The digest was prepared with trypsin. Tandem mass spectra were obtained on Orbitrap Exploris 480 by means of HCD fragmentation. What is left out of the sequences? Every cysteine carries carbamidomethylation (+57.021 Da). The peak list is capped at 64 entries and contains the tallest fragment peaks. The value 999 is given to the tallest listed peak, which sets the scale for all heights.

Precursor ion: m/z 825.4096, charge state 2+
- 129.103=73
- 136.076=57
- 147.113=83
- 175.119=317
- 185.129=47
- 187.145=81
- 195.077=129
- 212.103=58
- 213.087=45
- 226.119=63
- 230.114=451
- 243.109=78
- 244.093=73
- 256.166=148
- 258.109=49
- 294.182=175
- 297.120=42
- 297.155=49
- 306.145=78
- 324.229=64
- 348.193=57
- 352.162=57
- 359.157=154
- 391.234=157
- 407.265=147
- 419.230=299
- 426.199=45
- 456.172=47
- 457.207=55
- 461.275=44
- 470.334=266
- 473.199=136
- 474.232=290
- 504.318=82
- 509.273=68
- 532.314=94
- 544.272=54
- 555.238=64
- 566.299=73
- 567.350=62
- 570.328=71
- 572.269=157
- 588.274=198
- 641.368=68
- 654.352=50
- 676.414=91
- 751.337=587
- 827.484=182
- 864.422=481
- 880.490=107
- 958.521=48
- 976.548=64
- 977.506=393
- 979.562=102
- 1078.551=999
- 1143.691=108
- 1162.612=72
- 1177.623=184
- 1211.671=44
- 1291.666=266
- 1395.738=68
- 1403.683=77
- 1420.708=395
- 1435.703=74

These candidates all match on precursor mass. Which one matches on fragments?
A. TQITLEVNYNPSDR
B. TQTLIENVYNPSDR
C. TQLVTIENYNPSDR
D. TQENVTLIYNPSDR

D. Totals of matched b and y ions: 6 for A, 6 for B, 6 for C and 14 for D.

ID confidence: almost certain
What each peak is: 175.119 is y1, 474.232 is y4, 588.274 is y5, 751.337 is y6, 864.422 is y7, 977.506 is y8, 1078.551 is y9, 1177.623 is y10, 1291.666 is y11, 1420.708 is y12, 230.114 is b2, 359.157 is b3, 473.199 is b4, 572.269 is b5, 457.207 is y4-NH3, 1403.683 is y12-NH3, 212.103 is b2-H2O, 213.087 is b2-NH3, 456.172 is b4-NH3, 555.238 is b5-NH3, 544.272 is a5, 244.093 is int EN, 258.109 is int QE, 136.076 is imm. Y